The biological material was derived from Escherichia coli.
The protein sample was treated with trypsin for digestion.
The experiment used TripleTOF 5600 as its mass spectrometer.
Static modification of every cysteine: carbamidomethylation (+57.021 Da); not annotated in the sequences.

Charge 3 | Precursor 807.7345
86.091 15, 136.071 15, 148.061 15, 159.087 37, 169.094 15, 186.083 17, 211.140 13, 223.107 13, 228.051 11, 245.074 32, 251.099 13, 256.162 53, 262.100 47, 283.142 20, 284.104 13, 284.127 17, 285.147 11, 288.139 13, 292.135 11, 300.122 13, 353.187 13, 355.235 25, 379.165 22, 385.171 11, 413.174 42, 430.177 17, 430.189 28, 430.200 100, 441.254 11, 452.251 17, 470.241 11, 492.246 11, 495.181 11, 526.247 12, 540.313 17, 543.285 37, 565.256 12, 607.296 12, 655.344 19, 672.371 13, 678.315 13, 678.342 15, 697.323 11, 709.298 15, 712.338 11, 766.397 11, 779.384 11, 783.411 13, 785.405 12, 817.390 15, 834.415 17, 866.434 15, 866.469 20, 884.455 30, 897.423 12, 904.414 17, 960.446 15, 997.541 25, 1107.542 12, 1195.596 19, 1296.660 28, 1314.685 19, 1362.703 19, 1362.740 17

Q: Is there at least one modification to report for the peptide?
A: Modifications to report: none.

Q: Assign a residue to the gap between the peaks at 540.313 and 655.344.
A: The gap equals 115.031 and corresponds to aspartate (D), which has a residue mass of 115.027.

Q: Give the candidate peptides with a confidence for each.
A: AALVNADQTLSETWSYQLPANE (99%)

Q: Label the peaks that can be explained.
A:
- y1+, 148.061
- y2-NH3+, 245.074
- b3+, 256.162
- y2+, 262.100
- internal-PAN, 283.142
- b4+, 355.235
- internal-SYQ, 379.165
- y4-NH3+, 413.174
- y4+, 430.189
- b5-NH3+, 452.251
- internal-SYQL, 492.246
- y5-NH3+, 526.247
- b6+, 540.313
- y5+, 543.285
- b7+, 655.344
- b8+, 783.411
- y7+, 834.415
- b9-H2O+, 866.434
- b9+, 884.455
- y8-NH3+, 904.414
- b10+, 997.541
- b12-H2O+, 1195.596
- b13-H2O+, 1296.660

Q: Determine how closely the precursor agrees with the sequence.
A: Theoretical m/z 807.7238; mass error +13.2 ppm.

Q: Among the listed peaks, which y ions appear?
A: y1, y2, y4, y5 and y7.